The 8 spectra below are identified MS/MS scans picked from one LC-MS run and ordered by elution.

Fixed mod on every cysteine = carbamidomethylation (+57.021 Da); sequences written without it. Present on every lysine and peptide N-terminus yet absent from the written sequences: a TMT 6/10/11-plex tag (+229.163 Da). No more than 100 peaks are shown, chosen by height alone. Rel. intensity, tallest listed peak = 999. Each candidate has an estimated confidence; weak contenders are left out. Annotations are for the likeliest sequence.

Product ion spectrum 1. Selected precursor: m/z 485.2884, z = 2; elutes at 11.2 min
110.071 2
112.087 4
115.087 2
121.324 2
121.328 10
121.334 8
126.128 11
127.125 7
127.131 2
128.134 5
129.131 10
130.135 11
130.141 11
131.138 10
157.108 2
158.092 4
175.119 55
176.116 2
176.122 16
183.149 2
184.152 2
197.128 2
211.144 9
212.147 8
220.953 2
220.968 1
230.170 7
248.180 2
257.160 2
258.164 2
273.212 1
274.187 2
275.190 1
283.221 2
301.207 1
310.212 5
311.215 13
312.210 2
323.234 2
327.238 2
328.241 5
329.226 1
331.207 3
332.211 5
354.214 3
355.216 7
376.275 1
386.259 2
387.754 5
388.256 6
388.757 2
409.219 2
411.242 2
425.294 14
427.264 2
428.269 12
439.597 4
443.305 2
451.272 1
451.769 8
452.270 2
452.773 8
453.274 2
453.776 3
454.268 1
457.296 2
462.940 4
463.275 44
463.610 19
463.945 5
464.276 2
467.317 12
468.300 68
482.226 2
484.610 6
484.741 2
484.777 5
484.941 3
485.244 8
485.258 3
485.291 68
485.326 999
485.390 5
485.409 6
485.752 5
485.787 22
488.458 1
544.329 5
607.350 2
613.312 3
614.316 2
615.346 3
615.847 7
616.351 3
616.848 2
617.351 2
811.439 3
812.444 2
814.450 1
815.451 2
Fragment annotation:
y1 +R	175.119
b2 +GV	386.259
b3 +A	457.296
b4 +S	544.329
y1-H2O	157.108
y1-NH3	158.092
y4-NH3	409.219
Imm-R-NH3	112.087
cleaved tag	230.170
reporter	126.128
reporter	127.125
reporter	127.131
reporter	128.134
reporter	129.131
reporter	130.135
reporter	130.141
reporter	131.138
y1 iso1	176.122
Potential peptides:
1. GVASPPGR - 90%
Molecular formula: C39[13C]4H73N12[15N]O12
Precursor neutral mass: 968.562 Da
Order not fixed by the main ion series: G1-V2, P5-G7

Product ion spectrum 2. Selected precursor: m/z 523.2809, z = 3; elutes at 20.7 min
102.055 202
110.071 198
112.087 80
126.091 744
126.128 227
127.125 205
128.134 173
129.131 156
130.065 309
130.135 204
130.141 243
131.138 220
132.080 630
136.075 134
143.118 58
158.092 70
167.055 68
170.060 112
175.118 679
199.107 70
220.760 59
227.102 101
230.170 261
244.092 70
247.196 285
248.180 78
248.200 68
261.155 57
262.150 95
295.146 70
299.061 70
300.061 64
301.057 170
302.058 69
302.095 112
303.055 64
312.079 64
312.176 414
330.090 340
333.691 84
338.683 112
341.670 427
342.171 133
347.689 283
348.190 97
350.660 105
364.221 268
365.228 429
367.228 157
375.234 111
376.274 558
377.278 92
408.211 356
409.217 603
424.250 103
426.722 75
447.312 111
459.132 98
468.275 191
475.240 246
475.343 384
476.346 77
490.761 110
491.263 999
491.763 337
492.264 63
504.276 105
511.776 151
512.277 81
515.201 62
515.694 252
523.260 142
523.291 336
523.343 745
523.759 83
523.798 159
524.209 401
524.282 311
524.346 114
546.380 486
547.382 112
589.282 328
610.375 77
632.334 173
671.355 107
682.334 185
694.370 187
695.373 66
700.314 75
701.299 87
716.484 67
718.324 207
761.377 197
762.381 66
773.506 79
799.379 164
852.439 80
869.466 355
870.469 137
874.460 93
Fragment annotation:
y1 +R	175.118
y2 +S	262.150
y3 +L	375.234
y4 +E	504.276
y5 +Q	632.334
y6 +E	761.377
y7 +I	874.460
b1 +H	367.228
b2 +T	468.275
b4 +PE	694.370
b4^2	347.689
y1-NH3	158.092
b4-H2O^2	338.683
Imm-E	102.055
Imm-H	110.071
Imm-R-NH3	112.087
cleaved tag	230.170
reporter	126.128
reporter	127.125
reporter	128.134
reporter	129.131
reporter	130.135
reporter	130.141
reporter	131.138
b4^2 iso1	348.190
b4 iso1	695.373
y6 iso1	762.381
Potential peptides:
1. HTPEIEQELSR - 99%
Molecular formula: C64[13C]4H111N18[15N]O23
Taxon: Oceanidesulfovibrio marinus
Precursor neutral mass: 1566.821 Da
Order not fixed by the main ion series: P3-E4

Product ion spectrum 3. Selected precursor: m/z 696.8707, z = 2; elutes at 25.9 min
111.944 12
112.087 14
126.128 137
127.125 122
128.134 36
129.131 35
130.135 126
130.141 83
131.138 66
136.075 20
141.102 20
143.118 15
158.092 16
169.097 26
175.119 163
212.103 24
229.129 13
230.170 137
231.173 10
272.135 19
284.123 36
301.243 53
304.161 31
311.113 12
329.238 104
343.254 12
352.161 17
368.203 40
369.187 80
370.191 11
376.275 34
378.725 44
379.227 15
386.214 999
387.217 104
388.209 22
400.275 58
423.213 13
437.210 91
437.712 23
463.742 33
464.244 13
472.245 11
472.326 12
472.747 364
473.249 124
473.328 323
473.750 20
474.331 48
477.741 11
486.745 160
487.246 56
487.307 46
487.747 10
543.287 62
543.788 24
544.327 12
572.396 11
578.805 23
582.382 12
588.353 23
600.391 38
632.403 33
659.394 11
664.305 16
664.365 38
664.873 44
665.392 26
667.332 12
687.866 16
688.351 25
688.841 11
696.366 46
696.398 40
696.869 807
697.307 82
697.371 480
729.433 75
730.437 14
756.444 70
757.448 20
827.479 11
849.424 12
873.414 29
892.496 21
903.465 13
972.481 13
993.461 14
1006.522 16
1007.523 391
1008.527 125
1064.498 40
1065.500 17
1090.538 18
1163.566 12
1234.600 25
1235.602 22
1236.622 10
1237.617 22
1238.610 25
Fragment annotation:
y1 +R	175.119
y3 +PN	386.214
y5 +YD	664.305
y8 +SIE	993.461
y9 +A	1064.498
b1 +V	329.238
b2 +A	400.275
b3 +S	487.307
b4 +I	600.391
b5 +E	729.433
b6 +Y	892.496
b7 +D	1007.523
y1-NH3	158.092
y2-NH3	272.135
y3-H2O	368.203
y3-NH3	369.187
b4-H2O	582.382
a1	301.243
a4	572.396
precursor-H2O^2	687.866
precursor-NH3^2	688.351
precursor^2	696.869
int PN	212.103
Imm-R-NH3	112.087
Imm-Y	136.075
cleaved tag	230.170
reporter	126.128
reporter	127.125
reporter	128.134
reporter	129.131
reporter	130.135
reporter	130.141
reporter	131.138
cleaved tag iso1	231.173
y3-NH3 iso1	370.191
y3 iso1	387.217
precursor^2 iso1	697.371
b5 iso1	730.437
b7 iso1	1008.527
y9 iso1	1065.500
Potential peptides:
1. VASIEYDPNR - 99%
Molecular formula: C58[13C]4H98N15[15N]O20
Taxon: Oceanidesulfovibrio marinus
Precursor neutral mass: 1391.727 Da
Order not fixed by the main ion series: P8-N9

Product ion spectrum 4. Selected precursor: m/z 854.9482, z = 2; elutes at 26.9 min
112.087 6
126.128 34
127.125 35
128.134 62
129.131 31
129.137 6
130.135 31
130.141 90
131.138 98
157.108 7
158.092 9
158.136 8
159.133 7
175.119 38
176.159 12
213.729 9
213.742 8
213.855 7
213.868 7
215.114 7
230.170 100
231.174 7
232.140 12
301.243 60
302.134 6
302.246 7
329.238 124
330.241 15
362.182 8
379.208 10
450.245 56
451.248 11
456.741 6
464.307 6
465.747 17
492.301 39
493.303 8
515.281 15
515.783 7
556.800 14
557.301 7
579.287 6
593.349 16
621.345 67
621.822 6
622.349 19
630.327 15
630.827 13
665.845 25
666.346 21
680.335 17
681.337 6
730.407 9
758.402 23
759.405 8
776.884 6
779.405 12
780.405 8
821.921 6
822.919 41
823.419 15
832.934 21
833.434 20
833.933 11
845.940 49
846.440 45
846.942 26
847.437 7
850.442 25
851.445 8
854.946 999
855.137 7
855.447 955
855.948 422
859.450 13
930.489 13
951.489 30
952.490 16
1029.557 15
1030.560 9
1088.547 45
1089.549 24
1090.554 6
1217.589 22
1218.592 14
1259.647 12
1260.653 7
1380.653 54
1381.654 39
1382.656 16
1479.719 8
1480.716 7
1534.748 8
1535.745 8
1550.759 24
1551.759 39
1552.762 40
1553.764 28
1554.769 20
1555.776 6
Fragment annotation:
y1 +R	175.119
y2 +G	232.140
y3 +F	379.208
y4 +A	450.245
y5 +E	579.287
y6 +T	680.335
y7 +V	779.405
y8 +A	850.442
y9 +T	951.489
y10 +H	1088.547
y11 +E	1217.589
y12 +Y	1380.653
b1 +V	329.238
b2 +Y	492.301
b3 +E	621.345
b4 +H	758.402
b5 +T	859.450
b6 +A	930.489
b6^2	465.747
b7 +V	1029.557
b7^2	515.281
b9 +TE	1259.647
b9^2	630.327
b10^2 +A	665.845
y1-H2O	157.108
y1-NH3	158.092
y2-NH3	215.114
y3-NH3	362.182
b6-H2O^2	456.741
b8-H2O^2	556.800
a1	301.243
a2	464.307
a3	593.349
a4	730.407
precursor-H2O^2	845.940
precursor^2	854.946
int TEA	302.134
Imm-R-NH3	112.087
cleaved tag	230.170
reporter	126.128
reporter	127.125
reporter	128.134
reporter	129.131
reporter	129.137
reporter	130.135
reporter	130.141
reporter	131.138
cleaved tag iso1	231.174
a1 iso1	302.246
b1 iso1	330.241
y4 iso1	451.248
b2 iso1	493.303
b7^2 iso1	515.783
b8-H2O^2 iso1	557.301
b3 iso1	622.349
b9^2 iso1	630.827
b10^2 iso1	666.346
y6 iso1	681.337
b4 iso1	759.405
y7 iso1	780.405
precursor-H2O^2 iso1	846.440
precursor-H2O^2 iso2	846.942
precursor-H2O^2 iso3	847.437
y8 iso1	851.445
precursor^2 iso1	855.447
precursor^2 iso2	855.948
y9 iso1	952.490
b7 iso1	1030.560
y10 iso1	1089.549
y10 iso2	1090.554
y11 iso1	1218.592
b9 iso1	1260.653
y12 iso1	1381.654
y12 iso2	1382.656
Potential peptides:
1. VYEHTAVTEAFGR - 99%
Molecular formula: C74[13C]4H118N19[15N]O23
Taxon: Oceanidesulfovibrio marinus
Precursor neutral mass: 1707.882 Da
Order not fixed by the main ion series: none

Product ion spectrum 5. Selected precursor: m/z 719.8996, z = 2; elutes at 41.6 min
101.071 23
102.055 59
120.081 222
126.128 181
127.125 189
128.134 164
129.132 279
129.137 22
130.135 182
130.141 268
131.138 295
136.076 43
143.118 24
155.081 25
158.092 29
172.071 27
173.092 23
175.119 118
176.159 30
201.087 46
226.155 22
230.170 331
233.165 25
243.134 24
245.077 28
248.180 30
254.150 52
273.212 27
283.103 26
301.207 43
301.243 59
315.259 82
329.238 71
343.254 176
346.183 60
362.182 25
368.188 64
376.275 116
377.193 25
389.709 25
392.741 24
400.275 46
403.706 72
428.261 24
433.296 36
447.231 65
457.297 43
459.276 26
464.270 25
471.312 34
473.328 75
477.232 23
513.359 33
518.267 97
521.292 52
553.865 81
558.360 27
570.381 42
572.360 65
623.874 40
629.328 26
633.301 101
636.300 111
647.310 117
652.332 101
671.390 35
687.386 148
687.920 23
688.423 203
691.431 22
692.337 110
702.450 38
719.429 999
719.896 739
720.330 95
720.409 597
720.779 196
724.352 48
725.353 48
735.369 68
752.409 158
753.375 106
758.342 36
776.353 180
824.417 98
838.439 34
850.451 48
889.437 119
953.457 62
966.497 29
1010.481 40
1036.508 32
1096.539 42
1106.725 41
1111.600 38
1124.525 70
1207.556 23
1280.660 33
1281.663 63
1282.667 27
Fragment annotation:
y1 +R	175.119
y6	752.409
y9 +QTD	1096.539
b1 +I	343.254
b2 +Q	471.312
b3 +T	572.360
b4 +D	687.386
b5 +Y	850.451
y1-NH3	158.092
y3-NH3	362.182
a1	315.259
precursor^2	719.896
Imm-Q	101.071
Imm-F	120.081
Imm-Y	136.076
cleaved tag	230.170
reporter	126.128
reporter	127.125
reporter	128.134
reporter	129.132
reporter	129.137
reporter	130.135
reporter	130.141
reporter	131.138
Potential peptides:
1. IQTDYPIFGR - 99%
Molecular formula: C64[13C]4H104N15[15N]O18
Taxon: Oceanidesulfovibrio marinus
Precursor neutral mass: 1437.785 Da
Order not fixed by the main ion series: P6-G9
Probably mixed in: AYGMTAEGNFLEEATGNR/3 at m/z 720.68, with y3 346.183, y4 447.231, b2 464.270, y5 518.267, b3 521.292, y6 647.310, b4 652.332, b5 753.375, y7 776.353, b6 824.417, y8 889.437, b7 953.457, b8 1010.481, y9 1036.508, b9 1124.525

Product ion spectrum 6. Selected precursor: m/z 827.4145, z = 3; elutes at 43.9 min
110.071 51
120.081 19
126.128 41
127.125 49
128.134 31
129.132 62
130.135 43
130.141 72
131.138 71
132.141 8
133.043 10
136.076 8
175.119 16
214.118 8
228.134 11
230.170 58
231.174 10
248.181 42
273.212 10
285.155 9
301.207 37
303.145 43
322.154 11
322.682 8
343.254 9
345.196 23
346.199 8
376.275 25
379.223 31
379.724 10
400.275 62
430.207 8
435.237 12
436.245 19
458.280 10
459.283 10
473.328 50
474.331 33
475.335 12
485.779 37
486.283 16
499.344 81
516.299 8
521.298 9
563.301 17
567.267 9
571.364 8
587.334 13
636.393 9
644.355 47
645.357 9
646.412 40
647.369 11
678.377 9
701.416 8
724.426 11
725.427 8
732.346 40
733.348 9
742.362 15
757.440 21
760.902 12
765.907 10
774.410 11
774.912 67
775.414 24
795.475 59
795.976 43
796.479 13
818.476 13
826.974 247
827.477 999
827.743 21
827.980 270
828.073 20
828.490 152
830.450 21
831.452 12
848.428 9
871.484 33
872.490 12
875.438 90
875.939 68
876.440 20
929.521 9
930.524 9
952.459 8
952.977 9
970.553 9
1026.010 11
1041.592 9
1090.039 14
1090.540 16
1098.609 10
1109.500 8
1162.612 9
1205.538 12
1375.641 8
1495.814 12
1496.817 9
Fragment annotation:
y1 +R	175.119
y2 +M(ox)	322.154
y3 +L	435.237
y7	848.428
y9 +CT	1109.500
b4	516.299
b5 +A	587.334
b6 +G	644.355
b7 +I	757.440
b8 +N	871.484
b9 +V	970.553
b10 +A	1041.592
b11 +G	1098.609
y10-CH4SO	1205.538
y12-CH4SO	1375.641
Imm-C(cam)	133.043
cleaved tag	230.170
reporter	126.128
reporter	127.125
reporter	128.134
reporter	129.132
reporter	130.135
reporter	130.141
reporter	131.138
reporter iso1	132.141
cleaved tag iso1	231.174
b6 iso1	645.357
b8 iso1	872.490
Potential peptides:
1. SAGAAGINVAGLCCTGNELLM(ox)R - 90%
Molecular formula: C98[13C]4H175N30[15N]O34S3
Taxon: Oceanidesulfovibrio marinus
Precursor neutral mass: 2479.222 Da
Order not fixed by the main ion series: S1-A4, L12-C13, C14-T15, G16-L19

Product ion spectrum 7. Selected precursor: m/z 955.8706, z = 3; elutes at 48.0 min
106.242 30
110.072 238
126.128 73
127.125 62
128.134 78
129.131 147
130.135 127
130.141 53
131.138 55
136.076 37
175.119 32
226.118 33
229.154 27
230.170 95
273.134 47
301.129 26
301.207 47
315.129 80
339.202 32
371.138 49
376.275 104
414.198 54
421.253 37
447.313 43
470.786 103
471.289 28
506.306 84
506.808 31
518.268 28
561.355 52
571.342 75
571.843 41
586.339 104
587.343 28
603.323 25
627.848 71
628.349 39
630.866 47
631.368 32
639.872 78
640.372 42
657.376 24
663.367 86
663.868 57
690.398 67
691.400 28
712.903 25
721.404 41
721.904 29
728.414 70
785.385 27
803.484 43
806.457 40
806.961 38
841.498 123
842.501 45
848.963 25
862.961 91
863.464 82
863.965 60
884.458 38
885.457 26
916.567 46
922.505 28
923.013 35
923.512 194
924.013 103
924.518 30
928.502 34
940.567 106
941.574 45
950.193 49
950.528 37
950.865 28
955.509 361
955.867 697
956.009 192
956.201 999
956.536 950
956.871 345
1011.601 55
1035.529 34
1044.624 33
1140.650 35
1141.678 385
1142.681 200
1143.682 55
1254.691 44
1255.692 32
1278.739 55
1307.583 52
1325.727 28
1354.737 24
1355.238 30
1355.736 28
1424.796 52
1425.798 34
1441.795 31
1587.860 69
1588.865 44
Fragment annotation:
y1 +K	376.275
y2 +A	447.313
y3 +N	561.355
y4 +E	690.398
y5 +I	803.484
y6 +L	916.567
y7 +Q	1044.624
y8 +P	1141.678
y8^2	571.342
y9 +H	1278.739
y9^2	639.872
y10 +Y	1441.795
y10^2	721.404
y12^2 +AV	806.457
b1 +A	301.207
b4 +GID	586.339
b5 +A	657.376
b6 +A	728.414
b7 +I	841.498
b8 +V	940.567
b9 +A	1011.601
b11 +QD	1254.691
b12 +A	1325.727
b13 +V	1424.796
b14 +Y	1587.860
b15^2 +H	862.961
y9-H2O^2	630.866
precursor-NH3^3	950.193
precursor^3	955.867
int PQ	226.118
int YH-CO	273.134
int YH	301.129
int AQD	315.129
int PQL	339.202
int VAQD	414.198
Imm-H	110.072
Imm-Y	136.076
cleaved tag	230.170
reporter	126.128
reporter	127.125
reporter	128.134
reporter	129.131
reporter	130.135
reporter	130.141
reporter	131.138
y8^2 iso1	571.843
b4 iso1	587.343
y9-H2O^2 iso1	631.368
y9^2 iso1	640.372
y4 iso1	691.400
y10^2 iso1	721.904
y12^2 iso1	806.961
b7 iso1	842.501
b15^2 iso1	863.464
b15^2 iso2	863.965
b8 iso1	941.574
precursor-NH3^3 iso1	950.528
precursor-NH3^3 iso2	950.865
precursor^3 iso1	956.201
precursor^3 iso2	956.536
precursor^3 iso3	956.871
y8 iso1	1142.681
y8 iso2	1143.682
b11 iso1	1255.692
b13 iso1	1425.798
b14 iso1	1588.865
Potential peptides:
1. AGIDAAIVAQDAVYHPQLIENAK - 99%
Molecular formula: C123[13C]8H211N31[15N]2O38
Taxon: Oceanidesulfovibrio marinus
Precursor neutral mass: 2864.590 Da
Order not fixed by the main ion series: G2-D4, Q10-D11

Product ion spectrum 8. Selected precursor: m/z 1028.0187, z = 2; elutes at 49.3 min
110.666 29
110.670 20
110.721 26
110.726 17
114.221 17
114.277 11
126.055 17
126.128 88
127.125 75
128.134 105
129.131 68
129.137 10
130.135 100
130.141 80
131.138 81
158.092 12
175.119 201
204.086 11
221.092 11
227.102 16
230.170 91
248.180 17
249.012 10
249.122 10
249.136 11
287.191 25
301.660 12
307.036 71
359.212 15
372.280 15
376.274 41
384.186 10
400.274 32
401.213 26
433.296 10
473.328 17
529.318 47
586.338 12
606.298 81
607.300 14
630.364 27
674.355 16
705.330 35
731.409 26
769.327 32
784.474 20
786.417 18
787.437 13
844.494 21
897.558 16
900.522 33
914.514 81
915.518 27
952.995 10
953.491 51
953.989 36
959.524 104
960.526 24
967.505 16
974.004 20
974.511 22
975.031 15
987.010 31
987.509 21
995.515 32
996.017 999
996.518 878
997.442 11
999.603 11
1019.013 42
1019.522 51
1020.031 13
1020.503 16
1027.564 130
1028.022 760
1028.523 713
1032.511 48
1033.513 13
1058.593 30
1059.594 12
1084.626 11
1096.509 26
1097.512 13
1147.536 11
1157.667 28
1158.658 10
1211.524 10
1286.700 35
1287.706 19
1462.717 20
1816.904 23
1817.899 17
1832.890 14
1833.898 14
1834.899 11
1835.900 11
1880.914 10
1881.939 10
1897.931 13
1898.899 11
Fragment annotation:
y1 +R	175.119
y6	769.327
y8 +VE	997.442
y9 +V	1096.509
y10 +D	1211.524
b1 +G	287.191
b2 +L	400.274
b3 +E	529.318
b4 +T	630.364
b5 +T	731.409
b6 +L	844.494
b7 +D	959.524
b8 +V	1058.593
b9 +V	1157.667
b10 +E	1286.700
b15	1880.914
y1-NH3	158.092
y6-CH4SO	705.330
y9-CH4SO	1032.511
y10-CH4SO	1147.536
y13-CH4SO	1462.717
b15-CH4SO	1816.904
a2	372.280
precursor-CH4SO^2	996.017
precursor-H2O^2	1019.013
cleaved tag	230.170
reporter	126.128
reporter	127.125
reporter	128.134
reporter	129.131
reporter	129.137
reporter	130.135
reporter	130.141
reporter	131.138
b7 iso1	960.526
precursor-CH4SO^2 iso1	996.518
precursor-H2O^2 iso1	1019.522
precursor-H2O^2 iso2	1020.031
y9-CH4SO iso1	1033.513
b8 iso1	1059.594
y9 iso1	1097.512
b10 iso1	1287.706
b15-CH4SO iso1	1817.899
Potential peptides:
1. GLETTLDVVEGM(ox)QFDR - 99%
Molecular formula: C85[13C]4H144N21[15N]O31S
Taxon: Oceanidesulfovibrio marinus
Precursor neutral mass: 2054.023 Da
Order not fixed by the main ion series: G11-D15

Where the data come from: Material from Oceanidesulfovibrio marinus was analysed. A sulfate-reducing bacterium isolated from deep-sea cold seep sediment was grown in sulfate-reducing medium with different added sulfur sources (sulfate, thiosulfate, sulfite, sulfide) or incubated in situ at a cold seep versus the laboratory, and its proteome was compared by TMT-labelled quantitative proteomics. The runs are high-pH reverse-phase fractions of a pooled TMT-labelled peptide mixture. Conditions of this sample: run type: fraction series; strain: CS1; material: cells. Digestion of the proteins employed trypsin. Measured on Q Exactive Plus (HCD).